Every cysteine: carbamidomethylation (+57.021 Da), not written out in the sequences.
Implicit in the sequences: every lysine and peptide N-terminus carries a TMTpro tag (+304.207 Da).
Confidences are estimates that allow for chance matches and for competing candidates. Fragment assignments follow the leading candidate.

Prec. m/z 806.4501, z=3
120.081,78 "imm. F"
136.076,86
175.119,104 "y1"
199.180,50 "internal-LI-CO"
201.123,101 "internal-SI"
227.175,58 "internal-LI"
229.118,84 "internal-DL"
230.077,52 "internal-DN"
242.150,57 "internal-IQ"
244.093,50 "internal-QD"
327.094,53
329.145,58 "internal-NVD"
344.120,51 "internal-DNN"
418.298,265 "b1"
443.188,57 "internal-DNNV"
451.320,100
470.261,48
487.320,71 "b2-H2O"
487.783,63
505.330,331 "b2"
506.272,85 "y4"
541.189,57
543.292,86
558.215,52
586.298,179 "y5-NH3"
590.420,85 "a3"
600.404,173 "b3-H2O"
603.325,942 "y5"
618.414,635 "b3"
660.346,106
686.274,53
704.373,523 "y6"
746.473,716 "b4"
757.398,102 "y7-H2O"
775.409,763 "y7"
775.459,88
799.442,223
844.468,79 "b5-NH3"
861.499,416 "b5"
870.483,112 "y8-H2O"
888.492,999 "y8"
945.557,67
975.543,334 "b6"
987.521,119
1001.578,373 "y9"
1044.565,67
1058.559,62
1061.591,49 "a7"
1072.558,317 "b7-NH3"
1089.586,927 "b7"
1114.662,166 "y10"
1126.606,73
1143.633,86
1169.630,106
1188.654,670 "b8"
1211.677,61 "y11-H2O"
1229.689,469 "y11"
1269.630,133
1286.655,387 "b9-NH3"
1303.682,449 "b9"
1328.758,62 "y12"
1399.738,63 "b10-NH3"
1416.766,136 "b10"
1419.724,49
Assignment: LSIQDNNVDLILATPPFSR
How sure: near certain, 99%
Mods: only the fixed ones
Formula: C102[13C]7H178N26[15N]2O33
Bonds covered: 16 of 18
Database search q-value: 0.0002
Observed mass: 2416.328 Da
Residues whose order the peaks leave open: P16-S18

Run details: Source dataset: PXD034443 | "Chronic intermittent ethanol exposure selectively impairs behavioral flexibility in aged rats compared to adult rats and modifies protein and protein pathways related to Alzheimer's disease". Organism(s): Rattus norvegicus. Recorded for this sample: material: hippocampus; time: young adult (8 weeks old at start); tmt mix: ethanol gavage and water gavage rats; fraction: 8. Peptides were generated by digestion with trypsin. The peptides were measured on Q Exactive HF.